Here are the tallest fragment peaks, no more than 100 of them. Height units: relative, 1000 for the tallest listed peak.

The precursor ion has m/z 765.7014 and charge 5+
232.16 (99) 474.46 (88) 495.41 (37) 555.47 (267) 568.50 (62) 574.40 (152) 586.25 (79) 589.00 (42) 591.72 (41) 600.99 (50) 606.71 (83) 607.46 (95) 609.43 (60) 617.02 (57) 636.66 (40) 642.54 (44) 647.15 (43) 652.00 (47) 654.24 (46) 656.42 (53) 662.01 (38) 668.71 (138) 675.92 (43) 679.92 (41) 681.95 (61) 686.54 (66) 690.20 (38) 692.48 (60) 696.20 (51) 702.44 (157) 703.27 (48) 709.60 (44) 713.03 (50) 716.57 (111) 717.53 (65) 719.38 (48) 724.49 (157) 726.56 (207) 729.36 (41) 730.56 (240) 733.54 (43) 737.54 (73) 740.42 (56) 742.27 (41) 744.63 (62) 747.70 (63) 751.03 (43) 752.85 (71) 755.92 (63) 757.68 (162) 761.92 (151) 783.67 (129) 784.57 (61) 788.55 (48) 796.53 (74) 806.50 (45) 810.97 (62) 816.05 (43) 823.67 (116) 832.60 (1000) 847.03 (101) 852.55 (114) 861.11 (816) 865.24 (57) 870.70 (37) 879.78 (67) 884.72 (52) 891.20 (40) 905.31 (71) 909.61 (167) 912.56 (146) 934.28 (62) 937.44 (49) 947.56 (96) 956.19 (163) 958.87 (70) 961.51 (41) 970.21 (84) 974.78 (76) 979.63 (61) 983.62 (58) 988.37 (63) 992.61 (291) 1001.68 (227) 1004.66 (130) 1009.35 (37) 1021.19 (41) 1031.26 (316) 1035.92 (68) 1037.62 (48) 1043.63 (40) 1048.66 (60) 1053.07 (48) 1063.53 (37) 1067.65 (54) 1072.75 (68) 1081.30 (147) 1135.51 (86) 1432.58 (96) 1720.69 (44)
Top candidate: C(+57.02)QC(+57.02)HPGYSGVRC(+57.02)EEPPSC(+57.02)PDDC(+57.02)NDQGRC(+57.02)VDGR, 0.99
Modified residues: carbamidomethylation on C1, carbamidomethylation on C3, carbamidomethylation on C12, carbamidomethylation on C18, carbamidomethylation on C22 and carbamidomethylation on C28; Elemental formula: C147H226N52O57S6; Calculated monoisotopic mass: 3823.4709 Da; Precursor mass error: -0.1 ppm; Explained intensity: 43%; Cleavages seen: 12 of 31; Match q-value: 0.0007; Protein match: Tenascin-X isoform X1 (TNXB, A0ABM5FGU7); Position in protein: 210-241; Measured neutral mass: 3823.471 Da; Stretches of unproven order: C1-H4, P5-G6, Y7-E14, C22-D24, Q25-D30, G31-R32
Interpreted peaks: y2 (232.16), y8(2+) (474.46), b4 (586.25), y11(2+) (668.71), y18(3+) (702.44), y12(2+) (726.56), b6 (740.42), y13(2+) (783.67), y14(2+) (832.60), b14(2+) (861.11), b15(2+) (909.61), y15(2+) (912.56), y8 (947.56), y16(2+) (956.19), b17-H2O(2+) (992.61), b17(2+) (1001.68), y17(2+) (1004.66), y18(2+) (1053.07), b18(2+) (1081.30), b14 (1720.69)

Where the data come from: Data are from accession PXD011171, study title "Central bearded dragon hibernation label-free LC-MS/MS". Sample organism: Pogona vitticeps. Proteins were digested with trypsin. Mass spectrometer: Orbitrap Fusion Lumos. The fragment scans are low resolution (about ±0.5 m/z).